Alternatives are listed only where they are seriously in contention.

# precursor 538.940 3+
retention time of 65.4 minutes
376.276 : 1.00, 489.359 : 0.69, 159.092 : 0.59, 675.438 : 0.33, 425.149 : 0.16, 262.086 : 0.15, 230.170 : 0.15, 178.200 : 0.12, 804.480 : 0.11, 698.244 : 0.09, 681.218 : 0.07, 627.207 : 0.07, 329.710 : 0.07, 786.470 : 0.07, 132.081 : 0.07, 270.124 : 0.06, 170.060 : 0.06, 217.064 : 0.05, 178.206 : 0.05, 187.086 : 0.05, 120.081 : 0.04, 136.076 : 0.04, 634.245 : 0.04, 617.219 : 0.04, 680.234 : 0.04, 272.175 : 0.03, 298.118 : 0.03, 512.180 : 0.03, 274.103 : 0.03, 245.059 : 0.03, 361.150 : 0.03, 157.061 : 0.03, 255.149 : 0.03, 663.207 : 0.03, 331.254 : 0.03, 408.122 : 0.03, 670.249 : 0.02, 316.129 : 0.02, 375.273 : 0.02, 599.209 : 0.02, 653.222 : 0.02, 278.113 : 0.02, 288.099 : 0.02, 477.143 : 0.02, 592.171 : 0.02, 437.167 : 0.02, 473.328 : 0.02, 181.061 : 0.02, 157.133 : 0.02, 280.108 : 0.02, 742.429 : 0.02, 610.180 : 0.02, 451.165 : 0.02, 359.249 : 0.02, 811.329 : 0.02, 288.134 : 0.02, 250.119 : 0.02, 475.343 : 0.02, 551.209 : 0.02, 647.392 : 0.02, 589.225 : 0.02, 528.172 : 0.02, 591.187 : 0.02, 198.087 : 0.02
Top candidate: M[+15.9949]NYSDAIEWLK[+229.1629] (near certain, 99%)
Mods: oxidation on M1 and a TMT 6/10/11-plex tag on K11
Calculated monoisotopic mass: 1613.7962 Da
Explained intensity: 80%
Bond coverage: 9 of 10
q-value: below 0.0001
Protein: Asparagine--tRNA ligase, cytoplasmic (Nars1, Q8BP47)
Residues: 402-412
Protein's organism: Mus musculus
Precursor neutral mass: 1613.798 Da
Peak identities: 136.08 is imm. Y | 159.09 is imm. W | 198.09 is b2-CH4SO | 230.17 is intact tag | 245.06 is b2-NH3 | 250.12 is NY-CO internal | 262.09 is b2 | 274.10 is SDA internal | 278.11 is NY internal | 288.13 is EW-CO internal | 298.12 is EW-H2O internal | 316.13 is EW internal | 329.71 is y3-NH3^2+ | 359.25 is y1-NH3 | 361.15 is b3-CH4SO | 376.28 is y1 | 408.12 is b3-NH3 | 425.15 is b3 | 437.17 is YSDA internal | 489.36 is y2 | 512.18 is b4 | 599.21 is a5 | 610.18 is b5-NH3 | 627.21 is b5 | 634.25 is b6-CH4SO | 670.25 is a6 | 675.44 is y3 | 680.23 is b6-H2O | 681.22 is b6-NH3 | 698.24 is b6 | 786.47 is y4-H2O | 804.48 is y4 | 811.33 is b7

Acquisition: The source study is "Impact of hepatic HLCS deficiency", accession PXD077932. Origin (species): Mus musculus. The sample: run type: fraction series; material: liver; genotype: Hlcs floxed; time: 24 h fasted; tmt mix: eGFP-injected control and iCre-injected Hlcs liver knockout; fraction: 14. Enzymatic digestion was performed using trypsin. The spectra come from Orbitrap Fusion Lumos, and fragmentation was by HCD.